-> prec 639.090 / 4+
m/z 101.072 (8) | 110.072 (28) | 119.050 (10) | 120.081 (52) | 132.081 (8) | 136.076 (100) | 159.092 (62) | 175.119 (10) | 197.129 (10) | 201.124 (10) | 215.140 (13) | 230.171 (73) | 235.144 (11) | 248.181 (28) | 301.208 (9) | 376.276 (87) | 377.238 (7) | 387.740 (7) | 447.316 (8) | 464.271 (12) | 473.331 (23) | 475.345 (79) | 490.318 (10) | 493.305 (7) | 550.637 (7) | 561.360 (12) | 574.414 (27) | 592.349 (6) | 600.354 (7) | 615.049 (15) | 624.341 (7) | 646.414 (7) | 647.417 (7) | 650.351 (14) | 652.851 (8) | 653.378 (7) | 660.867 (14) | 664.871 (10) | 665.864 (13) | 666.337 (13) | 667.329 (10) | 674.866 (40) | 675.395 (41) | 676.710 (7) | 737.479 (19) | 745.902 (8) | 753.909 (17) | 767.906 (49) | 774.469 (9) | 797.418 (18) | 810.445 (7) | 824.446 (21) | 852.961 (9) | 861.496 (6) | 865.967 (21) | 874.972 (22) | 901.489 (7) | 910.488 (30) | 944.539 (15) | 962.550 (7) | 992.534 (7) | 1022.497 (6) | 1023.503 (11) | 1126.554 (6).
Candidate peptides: {"(tmt)-FSWFVDDVEVN(-nh3)TATTK(tmt)PR": "very weak"}
Observed mass: 2552.331 Da
Peak annotations: 120.081 [immonium F] | 159.092 [immonium W] | 175.119 [y1+] | 230.171 [intact tag] | 377.238 [b1+] | 464.271 [b2+] | 493.305 [y7-H2O++] | 600.354 [y9++] | 650.351 [b3+] | 664.871 [y10++] | 797.418 [b4+]

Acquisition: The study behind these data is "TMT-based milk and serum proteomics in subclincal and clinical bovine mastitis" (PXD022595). The biological source of the sample is Bos taurus. Sample details: material: serum. The peptides come from proteins digested with trypsin. Analysis was carried out on Q Exactive.